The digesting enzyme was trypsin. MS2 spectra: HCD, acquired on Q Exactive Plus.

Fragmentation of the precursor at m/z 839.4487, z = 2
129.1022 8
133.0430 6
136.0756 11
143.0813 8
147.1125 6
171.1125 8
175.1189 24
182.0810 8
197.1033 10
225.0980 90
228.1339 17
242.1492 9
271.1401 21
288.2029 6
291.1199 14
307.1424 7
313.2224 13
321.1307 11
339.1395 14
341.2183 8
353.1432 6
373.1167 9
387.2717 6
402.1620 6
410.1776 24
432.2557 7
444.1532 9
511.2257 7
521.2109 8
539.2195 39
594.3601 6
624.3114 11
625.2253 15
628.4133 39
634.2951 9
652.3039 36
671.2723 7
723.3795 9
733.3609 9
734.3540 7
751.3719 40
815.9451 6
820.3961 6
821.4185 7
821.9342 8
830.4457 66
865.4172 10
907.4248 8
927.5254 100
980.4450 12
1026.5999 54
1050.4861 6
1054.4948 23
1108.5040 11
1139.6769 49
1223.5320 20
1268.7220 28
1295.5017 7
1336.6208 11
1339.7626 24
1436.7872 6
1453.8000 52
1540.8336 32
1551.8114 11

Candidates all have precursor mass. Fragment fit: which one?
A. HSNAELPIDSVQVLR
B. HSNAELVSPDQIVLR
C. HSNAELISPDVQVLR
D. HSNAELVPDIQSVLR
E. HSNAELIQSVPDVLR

Answer: B

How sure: high
Peak annotations:
* 927.5254 = y8
* 225.0980 = b2
* 830.4457 = prec-H2O++
* 1026.5999 = y9
* 1453.8000 = y13
* 1139.6769 = y10
* 751.3719 = b7
* 628.4133 = y5
* 539.2195 = b5
* 652.3039 = b6
* 1540.8336 = y14
* 1268.7220 = y11
* 1339.7626 = y12
* 410.1776 = b4
* 175.1189 = y1
* 339.1395 = b3
* 321.1307 = b3-H2O
* 624.3114 = a6
* 197.1033 = a2
* 242.1492 = int. QI
* 723.3795 = a7
* 634.2951 = b6-H2O
* 733.3609 = b7-H2O
* 521.2109 = b5-H2O
* 341.2183 = int. QIV
* 511.2257 = a5
* 820.3961 = b8-H2O
* 1050.4861 = b10
* 288.2029 = y2
* 387.2717 = y3
* 402.1620 = int. SNAE